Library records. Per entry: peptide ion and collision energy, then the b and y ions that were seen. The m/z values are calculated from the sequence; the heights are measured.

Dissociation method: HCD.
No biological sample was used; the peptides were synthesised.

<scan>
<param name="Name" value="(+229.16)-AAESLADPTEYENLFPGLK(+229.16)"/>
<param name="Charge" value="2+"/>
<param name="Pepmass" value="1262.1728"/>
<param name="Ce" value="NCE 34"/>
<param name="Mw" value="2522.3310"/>
<msms>
  <Peak MZ="301.207" relInt="8" annotation="b1"/>
  <Peak MZ="372.244" relInt="7" annotation="b2"/>
  <Peak MZ="376.276" relInt="18" annotation="y1"/>
  <Peak MZ="489.360" relInt="4" annotation="y2"/>
  <Peak MZ="501.287" relInt="15" annotation="b3"/>
  <Peak MZ="546.381" relInt="3" annotation="y3"/>
  <Peak MZ="588.319" relInt="14" annotation="b4"/>
  <Peak MZ="643.434" relInt="100" annotation="y4"/>
  <Peak MZ="701.403" relInt="16" annotation="b5"/>
  <Peak MZ="772.440" relInt="18" annotation="b6"/>
  <Peak MZ="790.502" relInt="21" annotation="y5"/>
  <Peak MZ="887.467" relInt="90" annotation="b7"/>
  <Peak MZ="903.586" relInt="5" annotation="y6"/>
  <Peak MZ="984.520" relInt="1" annotation="b8"/>
  <Peak MZ="1017.629" relInt="6" annotation="y7"/>
  <Peak MZ="1085.568" relInt="2" annotation="b9"/>
  <Peak MZ="1146.672" relInt="3" annotation="y8"/>
  <Peak MZ="1214.610" relInt="7" annotation="b10"/>
  <Peak MZ="1309.735" relInt="3" annotation="y9"/>
  <Peak MZ="1377.674" relInt="3" annotation="b11"/>
  <Peak MZ="1438.778" relInt="2" annotation="y10"/>
  <Peak MZ="1506.716" relInt="3" annotation="b12"/>
  <Peak MZ="1620.759" relInt="3" annotation="b13"/>
  <Peak MZ="1636.878" relInt="14" annotation="y12"/>
  <Peak MZ="1733.843" relInt="3" annotation="b14"/>
  <Peak MZ="1751.905" relInt="1" annotation="y13"/>
  <Peak MZ="1880.911" relInt="2" annotation="b15"/>
</msms>
</scan>

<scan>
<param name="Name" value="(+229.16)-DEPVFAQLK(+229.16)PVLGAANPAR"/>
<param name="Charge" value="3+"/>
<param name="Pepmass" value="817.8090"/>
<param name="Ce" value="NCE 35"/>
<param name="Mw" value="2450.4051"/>
<msms>
  <Peak MZ="175.119" relInt="24" annotation="y1"/>
  <Peak MZ="343.209" relInt="9" annotation="y3"/>
  <Peak MZ="345.197" relInt="30" annotation="b1"/>
  <Peak MZ="457.252" relInt="3" annotation="y4"/>
  <Peak MZ="474.240" relInt="45" annotation="b2"/>
  <Peak MZ="528.289" relInt="3" annotation="y5"/>
  <Peak MZ="656.347" relInt="12" annotation="y7"/>
  <Peak MZ="661.909" relInt="15" annotation="y11 2+"/>
  <Peak MZ="670.361" relInt="21" annotation="b4"/>
  <Peak MZ="718.451" relInt="9" annotation="y12 2+"/>
  <Peak MZ="743.937" relInt="100" annotation="b9 2+"/>
  <Peak MZ="769.432" relInt="12" annotation="y8"/>
  <Peak MZ="782.480" relInt="9" annotation="y13 2+"/>
  <Peak MZ="841.998" relInt="12" annotation="b11 2+"/>
  <Peak MZ="868.500" relInt="3" annotation="y9"/>
  <Peak MZ="888.466" relInt="12" annotation="b6"/>
  <Peak MZ="891.533" relInt="12" annotation="y15 2+"/>
  <Peak MZ="898.540" relInt="6" annotation="b12 2+"/>
  <Peak MZ="927.050" relInt="3" annotation="b13 2+"/>
  <Peak MZ="962.569" relInt="9" annotation="b14 2+"/>
  <Peak MZ="965.553" relInt="88" annotation="y10"/>
  <Peak MZ="989.594" relInt="36" annotation="y17 2+"/>
  <Peak MZ="998.088" relInt="12" annotation="b15 2+"/>
  <Peak MZ="1016.525" relInt="12" annotation="b7"/>
  <Peak MZ="1054.115" relInt="15" annotation="y18 2+"/>
  <Peak MZ="1055.109" relInt="24" annotation="b16 2+"/>
  <Peak MZ="1129.609" relInt="6" annotation="b8"/>
  <Peak MZ="1139.154" relInt="9" annotation="b18 2+"/>
  <Peak MZ="1322.811" relInt="12" annotation="y11"/>
  <Peak MZ="1435.895" relInt="6" annotation="y12"/>
</msms>
</scan>

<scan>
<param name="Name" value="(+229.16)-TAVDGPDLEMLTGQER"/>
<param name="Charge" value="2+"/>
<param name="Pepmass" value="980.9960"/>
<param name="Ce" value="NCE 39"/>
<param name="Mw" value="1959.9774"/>
<msms>
  <Peak MZ="175.119" relInt="28" annotation="y1"/>
  <Peak MZ="304.162" relInt="6" annotation="y2"/>
  <Peak MZ="331.218" relInt="42" annotation="b1"/>
  <Peak MZ="402.255" relInt="63" annotation="b2"/>
  <Peak MZ="432.220" relInt="3" annotation="y3"/>
  <Peak MZ="489.242" relInt="11" annotation="y4"/>
  <Peak MZ="501.323" relInt="33" annotation="b3"/>
  <Peak MZ="590.289" relInt="9" annotation="y5"/>
  <Peak MZ="616.350" relInt="100" annotation="b4"/>
  <Peak MZ="673.372" relInt="13" annotation="b5"/>
  <Peak MZ="703.373" relInt="5" annotation="y6"/>
  <Peak MZ="834.414" relInt="25" annotation="y7"/>
  <Peak MZ="885.452" relInt="36" annotation="b7"/>
  <Peak MZ="963.456" relInt="6" annotation="y8"/>
  <Peak MZ="998.536" relInt="5" annotation="b8"/>
  <Peak MZ="1076.541" relInt="48" annotation="y9"/>
  <Peak MZ="1127.578" relInt="18" annotation="b9"/>
  <Peak MZ="1191.567" relInt="4" annotation="y10"/>
  <Peak MZ="1258.619" relInt="8" annotation="b10"/>
  <Peak MZ="1288.620" relInt="9" annotation="y11"/>
  <Peak MZ="1345.642" relInt="82" annotation="y12"/>
  <Peak MZ="1371.703" relInt="3" annotation="b11"/>
  <Peak MZ="1460.669" relInt="12" annotation="y13"/>
  <Peak MZ="1559.737" relInt="3" annotation="y14"/>
  <Peak MZ="1630.774" relInt="4" annotation="y15"/>
</msms>
</scan>

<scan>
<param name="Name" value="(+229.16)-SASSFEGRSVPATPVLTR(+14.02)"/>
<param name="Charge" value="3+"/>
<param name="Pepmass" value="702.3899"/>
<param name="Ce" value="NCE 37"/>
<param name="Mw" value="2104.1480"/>
<msms>
  <Peak MZ="189.135" relInt="100" annotation="y1"/>
  <Peak MZ="317.202" relInt="17" annotation="b1"/>
  <Peak MZ="388.239" relInt="12" annotation="b2"/>
  <Peak MZ="475.271" relInt="12" annotation="b3"/>
  <Peak MZ="526.272" relInt="30" annotation="b8 2+"/>
  <Peak MZ="562.303" relInt="19" annotation="b4"/>
  <Peak MZ="569.788" relInt="21" annotation="b9 2+"/>
  <Peak MZ="599.388" relInt="24" annotation="y5"/>
  <Peak MZ="619.322" relInt="23" annotation="b10 2+"/>
  <Peak MZ="634.378" relInt="97" annotation="y12 2+"/>
  <Peak MZ="700.435" relInt="9" annotation="y6"/>
  <Peak MZ="709.372" relInt="24" annotation="b5"/>
  <Peak MZ="753.891" relInt="56" annotation="b13 2+"/>
  <Peak MZ="815.949" relInt="8" annotation="y15 2+"/>
  <Peak MZ="838.414" relInt="43" annotation="b6"/>
  <Peak MZ="851.952" relInt="46" annotation="b15 2+"/>
  <Peak MZ="859.465" relInt="11" annotation="y16 2+"/>
  <Peak MZ="868.525" relInt="74" annotation="y8"/>
  <Peak MZ="894.984" relInt="19" annotation="y17 2+"/>
  <Peak MZ="908.494" relInt="18" annotation="b16 2+"/>
  <Peak MZ="959.018" relInt="18" annotation="b17 2+"/>
  <Peak MZ="1054.625" relInt="20" annotation="y10"/>
</msms>
</scan>

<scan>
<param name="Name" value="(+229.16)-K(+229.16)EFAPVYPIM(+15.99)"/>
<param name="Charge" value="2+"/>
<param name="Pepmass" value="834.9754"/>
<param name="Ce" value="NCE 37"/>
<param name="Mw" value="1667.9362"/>
<msms>
  <Peak MZ="166.053" relInt="72" annotation="y1"/>
  <Peak MZ="279.137" relInt="40" annotation="y2"/>
  <Peak MZ="376.190" relInt="100" annotation="y3"/>
  <Peak MZ="516.318" relInt="39" annotation="b5 2+"/>
  <Peak MZ="539.253" relInt="17" annotation="y4"/>
  <Peak MZ="565.852" relInt="70" annotation="b6 2+"/>
  <Peak MZ="587.428" relInt="20" annotation="b1"/>
  <Peak MZ="647.384" relInt="29" annotation="b7 2+"/>
  <Peak MZ="695.910" relInt="2" annotation="b8 2+"/>
  <Peak MZ="716.471" relInt="20" annotation="b2"/>
  <Peak MZ="863.539" relInt="31" annotation="b3"/>
  <Peak MZ="934.576" relInt="52" annotation="b4"/>
  <Peak MZ="1031.629" relInt="6" annotation="b5"/>
  <Peak MZ="1130.697" relInt="27" annotation="b6"/>
  <Peak MZ="1293.761" relInt="13" annotation="b7"/>
</msms>
</scan>

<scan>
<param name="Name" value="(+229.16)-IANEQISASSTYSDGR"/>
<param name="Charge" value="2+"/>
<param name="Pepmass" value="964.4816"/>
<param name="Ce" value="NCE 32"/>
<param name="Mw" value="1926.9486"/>
<msms>
  <Peak MZ="175.119" relInt="7" annotation="y1"/>
  <Peak MZ="232.140" relInt="100" annotation="y2"/>
  <Peak MZ="343.254" relInt="43" annotation="b1"/>
  <Peak MZ="414.291" relInt="21" annotation="b2"/>
  <Peak MZ="528.334" relInt="14" annotation="b3"/>
  <Peak MZ="657.377" relInt="21" annotation="b4"/>
  <Peak MZ="785.435" relInt="21" annotation="b5"/>
  <Peak MZ="898.520" relInt="21" annotation="b6"/>
  <Peak MZ="985.552" relInt="7" annotation="b7"/>
  <Peak MZ="1030.444" relInt="14" annotation="y10"/>
  <Peak MZ="1271.586" relInt="7" annotation="y12"/>
  <Peak MZ="1585.709" relInt="14" annotation="y15"/>
  <Peak MZ="1696.823" relInt="7" annotation="b14"/>
</msms>
</scan>

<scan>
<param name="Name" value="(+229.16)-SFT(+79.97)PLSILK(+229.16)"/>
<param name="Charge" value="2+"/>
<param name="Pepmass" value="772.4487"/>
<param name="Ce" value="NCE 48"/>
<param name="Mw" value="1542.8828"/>
<msms>
  <Peak MZ="317.202" relInt="100" annotation="b1"/>
  <Peak MZ="376.276" relInt="66" annotation="y1"/>
  <Peak MZ="464.271" relInt="38" annotation="b2"/>
  <Peak MZ="489.360" relInt="41" annotation="y2"/>
  <Peak MZ="602.444" relInt="11" annotation="y3"/>
  <Peak MZ="689.476" relInt="13" annotation="y4"/>
  <Peak MZ="802.560" relInt="4" annotation="y5"/>
  <Peak MZ="899.613" relInt="9" annotation="y6"/>
</msms>
</scan>

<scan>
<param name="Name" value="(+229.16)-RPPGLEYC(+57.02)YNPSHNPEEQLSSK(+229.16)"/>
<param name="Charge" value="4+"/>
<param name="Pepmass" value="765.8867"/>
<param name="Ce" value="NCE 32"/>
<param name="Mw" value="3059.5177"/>
<msms>
  <Peak MZ="376.276" relInt="17" annotation="y1"/>
  <Peak MZ="386.271" relInt="9" annotation="b1"/>
  <Peak MZ="440.266" relInt="9" annotation="b6 2+"/>
  <Peak MZ="463.308" relInt="29" annotation="y2"/>
  <Peak MZ="521.798" relInt="3" annotation="b7 2+"/>
  <Peak MZ="550.340" relInt="89" annotation="y3"/>
  <Peak MZ="573.814" relInt="26" annotation="y8 2+"/>
  <Peak MZ="600.961" relInt="14" annotation="b13 3+"/>
  <Peak MZ="601.813" relInt="17" annotation="b8 2+"/>
  <Peak MZ="630.835" relInt="3" annotation="y9 2+"/>
  <Peak MZ="638.975" relInt="100" annotation="b14 3+"/>
  <Peak MZ="663.424" relInt="46" annotation="y4"/>
  <Peak MZ="671.326" relInt="6" annotation="b15 3+"/>
  <Peak MZ="683.345" relInt="17" annotation="b9 2+"/>
  <Peak MZ="699.365" relInt="9" annotation="y10 2+"/>
  <Peak MZ="714.341" relInt="26" annotation="b16 3+"/>
  <Peak MZ="740.366" relInt="83" annotation="b10 2+"/>
  <Peak MZ="757.355" relInt="40" annotation="b17 3+"/>
  <Peak MZ="788.893" relInt="9" annotation="b11 2+"/>
  <Peak MZ="791.482" relInt="26" annotation="y5"/>
  <Peak MZ="800.041" relInt="34" annotation="b18 3+"/>
  <Peak MZ="832.409" relInt="66" annotation="b12 2+"/>
  <Peak MZ="837.736" relInt="9" annotation="b19 3+"/>
  <Peak MZ="866.746" relInt="3" annotation="b20 3+"/>
  <Peak MZ="892.425" relInt="9" annotation="y21 3+"/>
  <Peak MZ="900.938" relInt="23" annotation="b13 2+"/>
  <Peak MZ="920.525" relInt="29" annotation="y6"/>
  <Peak MZ="957.960" relInt="49" annotation="b14 2+"/>
  <Peak MZ="1049.568" relInt="9" annotation="y7"/>
  <Peak MZ="1135.529" relInt="6" annotation="b17 2+"/>
  <Peak MZ="1146.620" relInt="66" annotation="y8"/>
  <Peak MZ="1199.558" relInt="6" annotation="b18 2+"/>
  <Peak MZ="1260.663" relInt="11" annotation="y9"/>
  <Peak MZ="1479.725" relInt="6" annotation="b10"/>
</msms>
</scan>

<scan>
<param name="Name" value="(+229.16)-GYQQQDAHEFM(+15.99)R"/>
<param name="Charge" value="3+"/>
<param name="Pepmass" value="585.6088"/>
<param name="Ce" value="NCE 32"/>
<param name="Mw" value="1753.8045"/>
<msms>
  <Peak MZ="175.119" relInt="17" annotation="y1"/>
  <Peak MZ="287.192" relInt="7" annotation="b1"/>
  <Peak MZ="322.154" relInt="3" annotation="y2"/>
  <Peak MZ="368.166" relInt="41" annotation="y5 2+"/>
  <Peak MZ="403.684" relInt="34" annotation="y6 2+"/>
  <Peak MZ="450.255" relInt="71" annotation="b2"/>
  <Peak MZ="461.198" relInt="7" annotation="y7 2+"/>
  <Peak MZ="469.223" relInt="21" annotation="y3"/>
  <Peak MZ="525.227" relInt="3" annotation="y8 2+"/>
  <Peak MZ="578.314" relInt="100" annotation="b3"/>
  <Peak MZ="598.265" relInt="38" annotation="y4"/>
  <Peak MZ="643.802" relInt="24" annotation="b9 2+"/>
  <Peak MZ="706.372" relInt="48" annotation="b4"/>
  <Peak MZ="717.336" relInt="9" annotation="b10 2+"/>
  <Peak MZ="735.324" relInt="26" annotation="y5"/>
  <Peak MZ="790.854" relInt="5" annotation="b11 2+"/>
  <Peak MZ="806.361" relInt="12" annotation="y6"/>
  <Peak MZ="834.431" relInt="9" annotation="b5"/>
  <Peak MZ="921.388" relInt="16" annotation="y7"/>
  <Peak MZ="949.458" relInt="47" annotation="b6"/>
  <Peak MZ="1020.495" relInt="28" annotation="b7"/>
  <Peak MZ="1049.447" relInt="5" annotation="y8"/>
</msms>
</scan>

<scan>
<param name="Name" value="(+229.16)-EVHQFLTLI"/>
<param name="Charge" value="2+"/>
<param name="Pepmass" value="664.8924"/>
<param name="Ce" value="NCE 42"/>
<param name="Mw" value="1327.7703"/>
<msms>
  <Peak MZ="245.186" relInt="2" annotation="y2"/>
  <Peak MZ="359.213" relInt="13" annotation="b1"/>
  <Peak MZ="362.203" relInt="100" annotation="b4 2+"/>
  <Peak MZ="435.737" relInt="22" annotation="b5 2+"/>
  <Peak MZ="458.281" relInt="26" annotation="b2"/>
  <Peak MZ="492.279" relInt="2" annotation="b6 2+"/>
  <Peak MZ="595.340" relInt="49" annotation="b3"/>
  <Peak MZ="723.399" relInt="9" annotation="b4"/>
  <Peak MZ="870.467" relInt="3" annotation="b5"/>
</msms>
</scan>

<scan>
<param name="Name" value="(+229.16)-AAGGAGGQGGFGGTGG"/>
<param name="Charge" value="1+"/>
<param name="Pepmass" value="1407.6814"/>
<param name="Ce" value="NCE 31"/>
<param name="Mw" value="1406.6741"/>
<msms>
  <Peak MZ="234.108" relInt="2" annotation="y3"/>
  <Peak MZ="301.207" relInt="53" annotation="b1"/>
  <Peak MZ="348.151" relInt="3" annotation="y5"/>
  <Peak MZ="372.244" relInt="54" annotation="b2"/>
  <Peak MZ="429.266" relInt="30" annotation="b3"/>
  <Peak MZ="486.287" relInt="46" annotation="b4"/>
  <Peak MZ="495.220" relInt="7" annotation="y6"/>
  <Peak MZ="552.241" relInt="4" annotation="y7"/>
  <Peak MZ="557.324" relInt="74" annotation="b5"/>
  <Peak MZ="609.263" relInt="14" annotation="y8"/>
  <Peak MZ="614.346" relInt="45" annotation="b6"/>
  <Peak MZ="671.367" relInt="49" annotation="b7"/>
  <Peak MZ="737.321" relInt="4" annotation="y9"/>
  <Peak MZ="794.343" relInt="5" annotation="y10"/>
  <Peak MZ="799.426" relInt="100" annotation="b8"/>
  <Peak MZ="851.364" relInt="8" annotation="y11"/>
  <Peak MZ="856.447" relInt="52" annotation="b9"/>
  <Peak MZ="913.469" relInt="65" annotation="b10"/>
  <Peak MZ="922.401" relInt="2" annotation="y12"/>
  <Peak MZ="979.423" relInt="6" annotation="y13"/>
  <Peak MZ="1036.444" relInt="11" annotation="y14"/>
  <Peak MZ="1060.537" relInt="61" annotation="b11"/>
  <Peak MZ="1107.481" relInt="9" annotation="y15"/>
  <Peak MZ="1117.559" relInt="36" annotation="b12"/>
  <Peak MZ="1174.580" relInt="32" annotation="b13"/>
  <Peak MZ="1275.628" relInt="26" annotation="b14"/>
  <Peak MZ="1332.649" relInt="14" annotation="b15"/>
</msms>
</scan>

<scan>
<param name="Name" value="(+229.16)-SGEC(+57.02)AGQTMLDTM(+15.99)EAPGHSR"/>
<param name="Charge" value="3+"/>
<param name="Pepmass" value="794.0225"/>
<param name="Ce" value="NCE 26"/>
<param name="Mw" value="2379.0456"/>
<msms>
  <Peak MZ="262.151" relInt="14" annotation="y2"/>
  <Peak MZ="501.227" relInt="29" annotation="y9 2+"/>
  <Peak MZ="553.284" relInt="100" annotation="y5"/>
  <Peak MZ="558.741" relInt="14" annotation="y10 2+"/>
  <Peak MZ="615.283" relInt="14" annotation="y11 2+"/>
  <Peak MZ="624.321" relInt="29" annotation="y6"/>
  <Peak MZ="680.803" relInt="14" annotation="y12 2+"/>
  <Peak MZ="731.327" relInt="14" annotation="y13 2+"/>
  <Peak MZ="734.334" relInt="21" annotation="b5"/>
  <Peak MZ="753.364" relInt="21" annotation="y7"/>
  <Peak MZ="791.356" relInt="14" annotation="b6"/>
  <Peak MZ="900.399" relInt="14" annotation="y8"/>
  <Peak MZ="919.414" relInt="29" annotation="b7"/>
  <Peak MZ="1001.447" relInt="14" annotation="y9"/>
  <Peak MZ="1020.462" relInt="29" annotation="b8"/>
  <Peak MZ="1059.958" relInt="7" annotation="b18 2+"/>
  <Peak MZ="1116.474" relInt="36" annotation="y10"/>
  <Peak MZ="1151.502" relInt="21" annotation="b9"/>
  <Peak MZ="1229.558" relInt="21" annotation="y11"/>
  <Peak MZ="1264.586" relInt="14" annotation="b10"/>
  <Peak MZ="1379.613" relInt="7" annotation="b11"/>
</msms>
</scan>